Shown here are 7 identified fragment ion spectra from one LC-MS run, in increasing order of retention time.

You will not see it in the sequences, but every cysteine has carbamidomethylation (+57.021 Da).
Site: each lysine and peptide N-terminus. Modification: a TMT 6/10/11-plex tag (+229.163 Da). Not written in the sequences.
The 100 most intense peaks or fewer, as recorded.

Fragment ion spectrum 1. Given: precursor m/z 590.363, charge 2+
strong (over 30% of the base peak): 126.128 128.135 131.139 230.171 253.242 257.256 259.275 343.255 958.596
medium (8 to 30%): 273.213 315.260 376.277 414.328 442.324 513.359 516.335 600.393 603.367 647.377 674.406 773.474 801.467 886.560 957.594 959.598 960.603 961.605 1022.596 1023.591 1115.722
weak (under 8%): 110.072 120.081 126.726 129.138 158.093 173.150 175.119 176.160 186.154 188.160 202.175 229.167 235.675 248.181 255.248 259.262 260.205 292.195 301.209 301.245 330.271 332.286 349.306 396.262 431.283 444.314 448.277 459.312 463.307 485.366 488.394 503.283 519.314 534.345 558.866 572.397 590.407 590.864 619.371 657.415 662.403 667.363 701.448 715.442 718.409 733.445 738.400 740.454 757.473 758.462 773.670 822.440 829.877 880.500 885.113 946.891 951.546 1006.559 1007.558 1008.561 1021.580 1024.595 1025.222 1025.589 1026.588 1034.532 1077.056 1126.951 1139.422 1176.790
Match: LVASGM[+15.9949]K [90%]
Molecular formula: C46[13C]8H96N10[15N]2O14S
Calculated mass: 1178.7099 Da
Protein: Uncharacterized protein (MGAL_10B077567, A0A8B6HIV7)
Organism: Mytilus galloprovincialis
Neutral mass: 1178.711 Da
Stretches of unproven order: none
Assignments: 376.277 -> y_1, 667.363 -> y_4, 738.400 -> y_5, 343.255 -> b_1, 442.324 -> b_2, 513.359 -> b_3, 600.393 -> b_4, 657.415 -> b_5, 459.312 -> y_2-CH4SO, 516.335 -> y_3-CH4SO, 603.367 -> y_4-CH4SO, 674.406 -> y_5-CH4SO, 773.474 -> y_6-CH4SO, 740.454 -> b_6-CH4SO, 315.260 -> a_1, 414.328 -> a_2, 485.366 -> a_3, 572.397 -> a_4, 230.171 -> tag ion, 126.128 -> reporter, 128.135 -> reporter, 129.138 -> reporter, 131.139 -> reporter

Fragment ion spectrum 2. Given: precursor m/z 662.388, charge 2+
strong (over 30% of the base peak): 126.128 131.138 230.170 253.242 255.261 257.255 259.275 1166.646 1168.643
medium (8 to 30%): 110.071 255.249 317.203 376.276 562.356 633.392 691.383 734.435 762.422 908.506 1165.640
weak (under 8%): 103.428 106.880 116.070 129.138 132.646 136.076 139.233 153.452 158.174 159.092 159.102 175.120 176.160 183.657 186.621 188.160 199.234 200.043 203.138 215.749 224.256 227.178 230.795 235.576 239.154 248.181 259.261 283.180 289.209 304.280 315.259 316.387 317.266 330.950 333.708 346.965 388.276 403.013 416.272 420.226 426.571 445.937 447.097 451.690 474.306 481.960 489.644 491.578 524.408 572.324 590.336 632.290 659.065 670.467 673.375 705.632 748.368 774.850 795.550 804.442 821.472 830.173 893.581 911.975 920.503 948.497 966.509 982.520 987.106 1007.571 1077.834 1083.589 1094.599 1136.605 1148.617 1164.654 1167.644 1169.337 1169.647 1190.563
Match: SVSSTAWK [99%]
Molecular formula: C54[13C]8H100N12[15N]2O17
Calculated mass: 1322.7600 Da
Protein: ALMS motif domain-containing protein (MGAL_10B066183, A0A8B6FYH3)
Organism: Mytilus galloprovincialis
Neutral mass: 1322.761 Da
Stretches of unproven order: none
Assignments: 376.276 -> y_1, 562.356 -> y_2, 633.392 -> y_3, 734.435 -> y_4, 821.472 -> y_5, 908.506 -> y_6, 1007.571 -> y_7, 317.203 -> b_1, 416.272 -> b_2, 590.336 -> b_4, 691.383 -> b_5, 762.422 -> b_6, 948.497 -> b_7, 804.442 -> y_5-NH3, 572.324 -> b_4-H2O, 673.375 -> b_5-H2O, 289.209 -> a_1, 388.276 -> a_2, 920.503 -> a_7, 159.092 -> W immonium, 230.170 -> tag ion, 126.128 -> reporter, 129.138 -> reporter, 131.138 -> reporter

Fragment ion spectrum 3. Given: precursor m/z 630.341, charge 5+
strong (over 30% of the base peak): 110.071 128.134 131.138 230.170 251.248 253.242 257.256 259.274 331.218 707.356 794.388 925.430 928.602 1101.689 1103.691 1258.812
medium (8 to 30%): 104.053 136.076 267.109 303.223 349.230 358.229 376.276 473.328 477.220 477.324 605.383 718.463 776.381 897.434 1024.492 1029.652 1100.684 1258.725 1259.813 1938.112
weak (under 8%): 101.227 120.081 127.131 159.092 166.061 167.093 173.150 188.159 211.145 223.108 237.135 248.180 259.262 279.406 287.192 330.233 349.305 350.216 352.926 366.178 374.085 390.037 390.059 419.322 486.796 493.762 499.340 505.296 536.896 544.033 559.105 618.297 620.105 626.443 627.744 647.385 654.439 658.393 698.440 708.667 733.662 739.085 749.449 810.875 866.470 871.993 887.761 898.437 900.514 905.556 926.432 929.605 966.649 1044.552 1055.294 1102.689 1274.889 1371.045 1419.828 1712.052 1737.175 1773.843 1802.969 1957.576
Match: QFSDSMVVHEPSRPEIPQRPQPK [90%]
Molecular formula: C133[13C]8H225N37[15N]2O40S
Calculated mass: 3146.6701 Da
Protein: SHC-transforming protein 1 (MGAL_10B042764, A0A8B6H488)
Organism: Mytilus galloprovincialis
Neutral mass: 3146.669 Da
Stretches of unproven order: S3-D4, V8-R19, P20-Q21
Assignments: 376.276 -> y_1, 473.328 -> y_2, 698.440 -> y_4, 358.229 -> b_1, 505.296 -> b_2, 707.356 -> b_4, 794.388 -> b_5, 925.430 -> b_6, 1024.492 -> b_7, 776.381 -> b_5-H2O, 330.233 -> a_1, 897.434 -> a_6, 366.178 -> internal VHE, 104.053 -> M immonium, 110.071 -> H immonium, 120.081 -> F immonium, 230.170 -> tag ion, 127.131 -> reporter, 128.134 -> reporter, 131.138 -> reporter, 898.437 -> a_6 13C, 926.432 -> b_6 13C

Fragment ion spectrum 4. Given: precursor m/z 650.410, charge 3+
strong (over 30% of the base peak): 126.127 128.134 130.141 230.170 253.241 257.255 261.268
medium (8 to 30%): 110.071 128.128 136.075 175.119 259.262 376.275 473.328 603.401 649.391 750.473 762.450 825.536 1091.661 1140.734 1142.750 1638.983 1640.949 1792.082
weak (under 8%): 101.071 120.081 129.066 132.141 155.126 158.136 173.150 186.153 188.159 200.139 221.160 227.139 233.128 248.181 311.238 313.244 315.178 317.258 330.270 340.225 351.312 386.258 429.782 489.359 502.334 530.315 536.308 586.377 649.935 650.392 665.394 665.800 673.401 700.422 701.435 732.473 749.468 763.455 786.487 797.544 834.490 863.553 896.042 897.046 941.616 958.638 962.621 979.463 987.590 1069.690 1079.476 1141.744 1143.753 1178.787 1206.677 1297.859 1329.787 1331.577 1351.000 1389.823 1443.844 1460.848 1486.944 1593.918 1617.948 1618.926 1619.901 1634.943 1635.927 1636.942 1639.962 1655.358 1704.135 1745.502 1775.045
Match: RKDEVLFNIK [90%]
Molecular formula: C81[13C]12H156N19[15N]3O22
Calculated mass: 1948.2078 Da
Protein: Uncharacterized protein (MGAL_10B011262, A0A8B6BQZ3)
Organism: Mytilus galloprovincialis
Neutral mass: 1948.208 Da
Stretches of unproven order: R1-K2
Assignments: 376.275 -> y_1, 489.359 -> y_2, 603.401 -> y_3, 750.473 -> y_4, 863.553 -> y_5, 962.621 -> y_6, 1091.661 -> y_7, 1206.677 -> y_8, 429.782 -> b_3²⁺, 987.590 -> b_4, 1460.848 -> b_8, 586.377 -> y_3-NH3, 1329.787 -> b_7-NH3, 665.394 -> b_7-NH3²⁺, 1443.844 -> b_8-NH3, 120.081 -> F immonium, 230.170 -> tag ion, 126.127 -> reporter, 128.128 -> reporter, 128.134 -> reporter, 130.141 -> reporter

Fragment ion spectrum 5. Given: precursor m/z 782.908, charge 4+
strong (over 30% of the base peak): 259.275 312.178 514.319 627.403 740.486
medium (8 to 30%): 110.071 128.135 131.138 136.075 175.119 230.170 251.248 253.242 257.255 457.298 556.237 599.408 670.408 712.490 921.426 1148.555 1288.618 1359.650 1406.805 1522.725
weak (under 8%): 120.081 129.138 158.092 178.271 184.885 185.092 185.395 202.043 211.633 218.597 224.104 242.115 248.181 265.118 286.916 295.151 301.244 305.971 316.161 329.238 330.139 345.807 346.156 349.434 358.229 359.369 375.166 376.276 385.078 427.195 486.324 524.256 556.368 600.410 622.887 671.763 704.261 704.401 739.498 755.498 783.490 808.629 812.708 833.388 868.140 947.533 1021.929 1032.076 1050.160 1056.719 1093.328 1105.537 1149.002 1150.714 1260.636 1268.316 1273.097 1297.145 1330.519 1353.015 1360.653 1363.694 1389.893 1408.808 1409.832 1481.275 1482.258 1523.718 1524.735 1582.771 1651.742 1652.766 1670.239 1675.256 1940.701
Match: VAGGLLPSGGQEYAGYTLNLGNSRPDHR [90%]
Molecular formula: C133[13C]4H215N40[15N]O43
Calculated mass: 3127.6002 Da
Protein: Limbic system-associated membrane protein (MGAL_10B066282, A0A8B6F200)
Organism: Mytilus galloprovincialis
Neutral mass: 3127.603 Da
Stretches of unproven order: A2-G3, P7-R24, P25-D26
Assignments: 175.119 -> y_1, 312.178 -> y_2, 524.256 -> y_4, 329.238 -> b_1, 457.298 -> b_3, 514.319 -> b_4, 627.403 -> b_5, 740.486 -> b_6, 158.092 -> y_1-NH3, 295.151 -> y_2-NH3, 921.426 -> y_8-NH3, 1148.555 -> y_10-NH3, 1582.771 -> y_14-NH3, 301.244 -> a_1, 486.324 -> a_4, 599.408 -> a_5, 712.490 -> a_6, 185.092 -> internal PS, 224.104 -> internal PSG-H2O, 242.115 -> internal PSG, 265.118 -> internal YT, 330.139 -> internal SGGQ, 427.195 -> internal PSGGQ, 556.237 -> internal PSGGQE, 110.071 -> H immonium, 136.075 -> Y immonium, 230.170 -> tag ion, 128.135 -> reporter, 129.138 -> reporter, 131.138 -> reporter, 600.410 -> a_5 13C

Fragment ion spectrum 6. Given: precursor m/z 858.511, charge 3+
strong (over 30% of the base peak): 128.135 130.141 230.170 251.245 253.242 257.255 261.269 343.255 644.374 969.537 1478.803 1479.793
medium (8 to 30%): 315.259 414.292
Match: IAPVQKPQGLNPIDILNER [90%]
Molecular formula: C110[13C]8H199N29[15N]2O32
Calculated mass: 2572.5107 Da
Neutral mass: 2572.511 Da
Stretches of unproven order: P3-K6, P7-N11, P12-D14, I15-R19
Assignments: 644.374 -> y_5, 969.537 -> y_8, 1478.803 -> y_13, 343.255 -> b_1, 414.292 -> b_2, 315.259 -> a_1, 230.170 -> tag ion, 128.135 -> reporter, 130.141 -> reporter

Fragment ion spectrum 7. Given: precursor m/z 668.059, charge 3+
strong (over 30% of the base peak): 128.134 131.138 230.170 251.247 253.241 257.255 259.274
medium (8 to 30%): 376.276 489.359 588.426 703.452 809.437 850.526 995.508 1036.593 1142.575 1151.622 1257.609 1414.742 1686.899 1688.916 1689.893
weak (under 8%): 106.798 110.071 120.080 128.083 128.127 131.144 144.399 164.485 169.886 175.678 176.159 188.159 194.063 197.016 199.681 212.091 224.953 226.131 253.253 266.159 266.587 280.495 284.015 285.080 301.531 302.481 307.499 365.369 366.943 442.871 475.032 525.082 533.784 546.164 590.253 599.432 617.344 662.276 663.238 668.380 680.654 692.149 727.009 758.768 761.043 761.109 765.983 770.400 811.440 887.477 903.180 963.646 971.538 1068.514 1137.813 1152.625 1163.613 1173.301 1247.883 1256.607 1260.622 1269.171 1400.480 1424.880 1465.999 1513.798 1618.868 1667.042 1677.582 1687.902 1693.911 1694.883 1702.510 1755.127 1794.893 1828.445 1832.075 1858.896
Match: TYKDWFDVLK [90%]
Molecular formula: C88[13C]12H151N16[15N]3O23
Calculated mass: 2001.1544 Da
Protein: UBC core domain-containing protein (MGAL_10B037495, A0A8B6EK71)
Organism: Mytilus galloprovincialis
Neutral mass: 2001.155 Da
Stretches of unproven order: T1-K3
Assignments: 376.276 -> y_1, 489.359 -> y_2, 588.426 -> y_3, 703.452 -> y_4, 850.526 -> y_5, 1036.593 -> y_6, 1151.622 -> y_7, 1414.742 -> b_7, 1513.798 -> b_8, 120.080 -> F immonium, 230.170 -> tag ion, 128.127 -> reporter, 128.134 -> reporter, 131.138 -> reporter, 131.144 -> reporter, 1152.625 -> y_7 13C

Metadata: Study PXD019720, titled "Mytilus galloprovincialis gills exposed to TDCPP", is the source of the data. This sample is of Mytilus galloprovincialis origin. The sample: run type: fraction series; material: gills; mixed conditions: control, solvent control (acetone) and TDCPP 10 µg/L at 7 and 28 days; extract: high pH reversed-phase peptide fraction; fraction: fraction 7. The peptides result from digestion with trypsin. Instrument of acquisition: LTQ Orbitrap Elite.